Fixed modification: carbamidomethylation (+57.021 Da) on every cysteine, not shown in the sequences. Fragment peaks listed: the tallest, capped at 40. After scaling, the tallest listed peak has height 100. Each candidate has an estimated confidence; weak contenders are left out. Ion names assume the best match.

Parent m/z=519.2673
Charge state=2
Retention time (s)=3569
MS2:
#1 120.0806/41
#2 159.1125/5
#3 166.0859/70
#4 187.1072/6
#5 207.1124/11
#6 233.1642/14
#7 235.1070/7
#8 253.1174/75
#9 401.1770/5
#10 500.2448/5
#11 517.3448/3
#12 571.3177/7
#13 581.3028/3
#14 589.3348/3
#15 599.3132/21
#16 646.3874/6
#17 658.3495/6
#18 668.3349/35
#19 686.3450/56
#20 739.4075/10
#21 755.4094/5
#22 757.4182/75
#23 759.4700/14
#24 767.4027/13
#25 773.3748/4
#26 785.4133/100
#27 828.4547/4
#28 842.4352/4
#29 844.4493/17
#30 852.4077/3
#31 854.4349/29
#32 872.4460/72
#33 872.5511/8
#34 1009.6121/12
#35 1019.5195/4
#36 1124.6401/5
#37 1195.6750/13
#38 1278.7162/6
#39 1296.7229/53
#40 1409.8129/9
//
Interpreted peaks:
166.0859 → y(1)+ +F
253.1174 → y(2)+ +S
401.1770 → b(3)+ +EDR
500.2448 → b(4)+ +V
599.3132 → b(5)+ +V
686.3450 → b(6)+ +S
785.4133 → b(7)+ +V
872.4460 → b(8)+ +S
235.1070 → y(2)-H2O+
581.3028 → b(5)-H2O+
668.3349 → b(6)-H2O+
767.4027 → b(7)-H2O+
854.4349 → b(8)-H2O+
571.3177 → a(5)+
658.3495 → a(6)+
757.4182 → a(7)+
844.4493 → a(8)+
159.1125 → int(VS-CO)
187.1072 → int(VS)
120.0806 → immonium F
Possible sequences:
  EDRVVSVSF (confidence 0.99)
PTMs: none
Formula: C45H72N12O16
Calculated mass: 1036.5189 Da
Precursor error: +1.1 ppm
Explained intensity: 77%
Cleavages seen: 6 of 8
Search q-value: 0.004

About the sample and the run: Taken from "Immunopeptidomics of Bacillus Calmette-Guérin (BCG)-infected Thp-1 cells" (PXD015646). The sample: organism: Homo sapiens infected with Mycobacterium bovis BCG; strain: THP-1; material: macrophage-like cells (PMA-differentiated); treatment: infection with BCG-GFP; extract: HLA class I-bound peptides (W6/32 immunoprecipitation); fraction: pooled odd HPLC fractions. Peptides analyzed as is, no protease digest. MS/MS acquired on Orbitrap Fusion Lumos.